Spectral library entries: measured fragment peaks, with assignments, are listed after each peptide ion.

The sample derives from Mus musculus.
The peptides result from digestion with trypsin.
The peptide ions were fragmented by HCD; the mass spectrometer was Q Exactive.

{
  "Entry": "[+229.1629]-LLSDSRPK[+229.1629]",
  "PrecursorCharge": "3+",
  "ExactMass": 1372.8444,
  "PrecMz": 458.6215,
  "m_z": [110.071, 112.087, 115.087, 120.081, 141.102, 169.097, 169.133, 175.119, 186.123, 188.159, 197.128, 214.118, 227.113, 230.170, 237.168, 244.140, 248.180, 264.160, 315.259, 343.254, 358.734, 376.275, 418.249, 425.773, 456.338, 472.296, 473.328, 482.315, 489.359, 531.849, 543.370, 558.334, 559.336, 561.344, 580.375, 586.414, 608.364, 608.865, 658.396, 850.537],
  "rel_int": [318, 58, 58, 41, 127, 110, 368, 124, 451, 42, 200, 53, 197, 605, 121, 73, 412, 77, 88, 178, 999, 259, 68, 184, 95, 54, 445, 388, 41, 140, 56, 44, 55, 51, 162, 48, 68, 116, 429, 56],
  "label": ["", "Imm-R-17", "", "", "", "", "", "", "", "", "", "", "", "cleaved tag", "y2^2+", "", "", "", "a1", "b1", "y4^2+", "y1", "", "", "b2", "", "y2", "", "", "", "b3", "", "", "", "", "", "", "", "b4", ""]
}
Confidence: very strong, 98%